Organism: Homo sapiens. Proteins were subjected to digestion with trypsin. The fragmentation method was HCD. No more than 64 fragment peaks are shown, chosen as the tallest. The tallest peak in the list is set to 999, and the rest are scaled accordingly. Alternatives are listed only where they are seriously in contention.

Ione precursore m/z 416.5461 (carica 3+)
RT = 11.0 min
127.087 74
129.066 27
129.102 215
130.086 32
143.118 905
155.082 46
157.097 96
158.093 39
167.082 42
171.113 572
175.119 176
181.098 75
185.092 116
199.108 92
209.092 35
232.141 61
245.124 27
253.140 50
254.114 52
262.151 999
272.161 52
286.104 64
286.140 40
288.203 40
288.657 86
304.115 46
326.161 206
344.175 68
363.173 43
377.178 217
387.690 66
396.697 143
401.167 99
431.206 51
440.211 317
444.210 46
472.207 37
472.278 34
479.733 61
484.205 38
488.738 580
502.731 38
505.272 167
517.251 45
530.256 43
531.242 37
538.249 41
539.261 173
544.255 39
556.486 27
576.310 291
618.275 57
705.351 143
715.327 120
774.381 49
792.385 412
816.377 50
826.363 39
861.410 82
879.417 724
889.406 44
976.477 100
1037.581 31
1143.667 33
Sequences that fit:
1) AVTPSSEAKDSR (very high)
Elemental formula: C50H86N16O21
Protein match: Ataxin-2 (ATXN2, Q99700)
Measured neutral mass: 1246.616 Da
Residues the ladder does not order: A1-V2
Peak annotations: a2 = 143.118; PS-CO internal = 157.097; y1-NH3 = 158.093; PS-H2O internal = 167.082; b2 = 171.113; y1 = 175.119; TP-H2O internal = 181.098; PS internal = 185.092; TP internal = 199.108; y2-NH3 = 245.124; y4++ = 253.140; y2 = 262.151; b3 = 272.161; SSE-H2O internal = 286.104; TPS internal = 286.140; y5++ = 288.657; SSE internal = 304.115; y9+++ = 326.161; y6-H2O++ = 344.175; y3 = 377.178; y7-H2O++ = 387.690; y7++ = 396.697; PSSE internal = 401.167; y8-H2O++ = 431.206; y8++ = 440.211; EAKD internal = 444.210; PSSEA internal = 472.207; y9-H2O++ = 479.733; y9++ = 488.738; y4 = 505.272; y10-H2O++ = 530.256; y10++ = 539.261; y5 = 576.310; y6 = 705.351; y7-H2O = 774.381; y7 = 792.385; y8-H2O = 861.410; y8 = 879.417; y9 = 976.477